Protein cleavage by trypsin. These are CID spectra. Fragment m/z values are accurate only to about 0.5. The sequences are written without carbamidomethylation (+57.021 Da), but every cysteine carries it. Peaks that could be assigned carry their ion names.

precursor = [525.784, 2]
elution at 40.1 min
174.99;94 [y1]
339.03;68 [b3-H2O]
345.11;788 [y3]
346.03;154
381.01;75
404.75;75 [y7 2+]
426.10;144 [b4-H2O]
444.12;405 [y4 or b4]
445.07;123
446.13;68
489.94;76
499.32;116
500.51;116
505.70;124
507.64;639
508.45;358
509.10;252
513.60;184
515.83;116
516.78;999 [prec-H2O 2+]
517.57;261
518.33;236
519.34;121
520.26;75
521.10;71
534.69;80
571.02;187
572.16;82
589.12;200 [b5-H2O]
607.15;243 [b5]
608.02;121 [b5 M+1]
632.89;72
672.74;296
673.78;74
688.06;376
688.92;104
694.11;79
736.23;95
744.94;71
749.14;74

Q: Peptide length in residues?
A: A total of 9 residues.

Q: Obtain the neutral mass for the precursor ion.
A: Taking the proton mass 1.00728 off the m/z and then multiplying by 2 gives 1049.553 Da.

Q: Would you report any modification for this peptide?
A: No, there is none to report.

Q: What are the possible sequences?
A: ELNSYVGLR - high

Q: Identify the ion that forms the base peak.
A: What appears at m/z 516.78 is prec-H2O 2+, namely the whole peptide after loss of water.